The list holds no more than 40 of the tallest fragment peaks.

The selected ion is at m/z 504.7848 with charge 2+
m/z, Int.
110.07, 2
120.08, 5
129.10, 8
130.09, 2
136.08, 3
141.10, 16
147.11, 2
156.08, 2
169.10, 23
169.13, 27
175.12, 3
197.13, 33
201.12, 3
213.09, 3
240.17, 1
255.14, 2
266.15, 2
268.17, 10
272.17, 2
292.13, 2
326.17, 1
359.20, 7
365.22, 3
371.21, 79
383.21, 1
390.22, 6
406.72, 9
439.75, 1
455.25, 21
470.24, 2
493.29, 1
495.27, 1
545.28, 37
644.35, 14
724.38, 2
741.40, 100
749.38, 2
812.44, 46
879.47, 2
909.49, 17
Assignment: VPAPVWSPR
Chance of being right: 99%
Modified residues: none; Monoisotopic mass: 1007.5553 Da; Precursor error: -0.2 ppm; Share of listed intensity explained: 91%; Backbone bonds with an ion: 8 of 8; Neutral mass: 1007.555 Da
Fragment ions: 141.10 -> internal PA-CO, 169.10 -> internal PA, 169.13 -> a2, 175.12 -> y1, 197.13 -> b2, 240.17 -> a3, 255.14 -> y2-NH3, 266.15 -> internal PAP, 268.17 -> b3, 272.17 -> y2, 359.20 -> y3, 365.22 -> b4, 371.21 -> y6++, 383.21 -> internal PVW, 406.72 -> y7++, 455.25 -> y8++, 470.24 -> internal PVWS, 545.28 -> y4, 644.35 -> y5, 724.38 -> y6-NH3, 741.40 -> y6, 812.44 -> y7, 909.49 -> y8

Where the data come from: Conditions of this sample: run type: standard. Dissociation method: HCD. Sample: chemically synthesised peptides.